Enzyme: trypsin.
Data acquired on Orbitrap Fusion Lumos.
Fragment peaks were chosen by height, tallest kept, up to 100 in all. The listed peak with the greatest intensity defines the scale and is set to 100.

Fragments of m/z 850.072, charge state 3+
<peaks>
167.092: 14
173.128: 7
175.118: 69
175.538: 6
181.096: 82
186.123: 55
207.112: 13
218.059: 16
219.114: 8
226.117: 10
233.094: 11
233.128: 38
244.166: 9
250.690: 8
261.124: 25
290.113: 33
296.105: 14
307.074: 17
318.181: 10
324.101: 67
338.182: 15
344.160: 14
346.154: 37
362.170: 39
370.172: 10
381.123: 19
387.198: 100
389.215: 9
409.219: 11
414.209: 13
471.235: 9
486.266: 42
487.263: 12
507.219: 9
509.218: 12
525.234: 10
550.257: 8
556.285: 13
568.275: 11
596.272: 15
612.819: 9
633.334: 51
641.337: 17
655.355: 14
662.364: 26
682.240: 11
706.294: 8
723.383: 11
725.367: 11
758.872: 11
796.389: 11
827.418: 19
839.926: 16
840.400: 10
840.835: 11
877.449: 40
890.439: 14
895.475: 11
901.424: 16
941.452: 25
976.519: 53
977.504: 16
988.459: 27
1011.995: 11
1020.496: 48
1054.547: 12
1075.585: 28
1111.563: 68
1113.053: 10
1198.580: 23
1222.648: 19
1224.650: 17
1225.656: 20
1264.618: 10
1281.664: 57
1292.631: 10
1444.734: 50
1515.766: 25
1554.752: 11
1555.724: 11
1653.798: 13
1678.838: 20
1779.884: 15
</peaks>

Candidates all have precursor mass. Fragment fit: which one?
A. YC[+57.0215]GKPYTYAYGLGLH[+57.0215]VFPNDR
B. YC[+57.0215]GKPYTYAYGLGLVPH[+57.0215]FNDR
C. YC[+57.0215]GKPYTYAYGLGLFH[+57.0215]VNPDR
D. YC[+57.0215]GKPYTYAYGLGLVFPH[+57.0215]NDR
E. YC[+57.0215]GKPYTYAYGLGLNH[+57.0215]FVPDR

E, that is, YC[+57.0215]GKPYTYAYGLGLNH[+57.0215]FVPDR. b and y ions matched: 22 for A, 21 for B, 22 for C, 21 for D and 26 for E.

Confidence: 0.90
Matched peaks: 175.118 y1, 387.198 y3, 486.266 y4, 633.334 y5, 827.418 y6, 414.209 y6++, 941.452 y7, 471.235 y7++, 1054.547 y8, 1111.563 y9, 556.285 y9++, 1224.650 y10, 612.819 y10++, 1281.664 y11, 641.337 y11++, 1444.734 y12, 1515.766 y13, 1678.838 y14, 839.926 y14++, 1779.884 y15, 890.439 y15++, 1020.496 y17++, 1113.053 y19++, 324.101 b2, 381.123 b3, 509.218 b4, 370.172 y3-NH3, 1011.995 y17-NH3++, 296.105 a2, 186.123 int. GK, 218.059 int. C[+57.0215]G, 233.128 int. PY-CO, 261.124 int. PY, 344.160 int. PYT-H2O, 346.154 int. C[+57.0215]GK, 362.170 int. PYT, 389.215 int. KPY, 525.234 int. PYTY, 596.272 int. PYTYA, 1225.656 y10 13C